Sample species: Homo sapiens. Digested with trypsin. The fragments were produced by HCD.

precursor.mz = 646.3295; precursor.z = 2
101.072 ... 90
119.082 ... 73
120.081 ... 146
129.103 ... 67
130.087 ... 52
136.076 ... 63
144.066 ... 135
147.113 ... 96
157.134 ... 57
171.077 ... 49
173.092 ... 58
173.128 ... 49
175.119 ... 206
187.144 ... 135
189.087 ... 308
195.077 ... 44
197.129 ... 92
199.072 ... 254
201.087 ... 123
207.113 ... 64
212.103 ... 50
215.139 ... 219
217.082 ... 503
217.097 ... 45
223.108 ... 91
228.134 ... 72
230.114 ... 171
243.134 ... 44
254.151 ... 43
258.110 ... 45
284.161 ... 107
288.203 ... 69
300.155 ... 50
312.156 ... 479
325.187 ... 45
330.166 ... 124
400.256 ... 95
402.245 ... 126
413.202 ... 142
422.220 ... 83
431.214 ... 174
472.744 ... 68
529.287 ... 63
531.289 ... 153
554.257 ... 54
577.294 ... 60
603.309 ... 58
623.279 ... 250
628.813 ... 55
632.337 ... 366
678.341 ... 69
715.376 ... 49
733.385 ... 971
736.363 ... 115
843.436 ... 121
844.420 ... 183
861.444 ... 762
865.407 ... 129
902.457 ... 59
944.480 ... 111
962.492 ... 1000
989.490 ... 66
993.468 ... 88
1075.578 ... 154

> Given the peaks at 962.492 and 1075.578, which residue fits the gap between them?
The difference is 113.086, which corresponds to leucine or isoleucine (L/I), residue mass 113.084.

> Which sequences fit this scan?
N(deam)TLTQTTENLR, probability 99%

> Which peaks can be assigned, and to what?
y8 at 962.492 | y6 at 733.385 | y7 at 861.444 | b2 at 217.082 | b3-H2O at 312.156 | y5 at 632.337 | a2 at 189.087 | b2-H2O at 199.072 | internal TL at 215.139 | y1 at 175.119 | y7-NH3 at 844.420 | b4 at 431.214 | internal TQ at 230.114 | y9 at 1075.578 | y4 at 531.289 | b4-H2O at 413.202 | internal TL-CO at 187.144 | y3 at 402.245 | b3 at 330.166 | y7-H2O at 843.436 | y8-H2O at 944.480 | internal TL-H2O at 197.129 | Imm-Q at 101.072 | y7-H2O^2+ at 422.220 | internal NL at 228.134 | y2 at 288.203 | y8-H2O^2+ at 472.744 | y9-H2O^2+ at 529.287 | internal TQ-H2O at 212.103 | y6-H2O at 715.376

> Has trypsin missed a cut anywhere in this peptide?
No.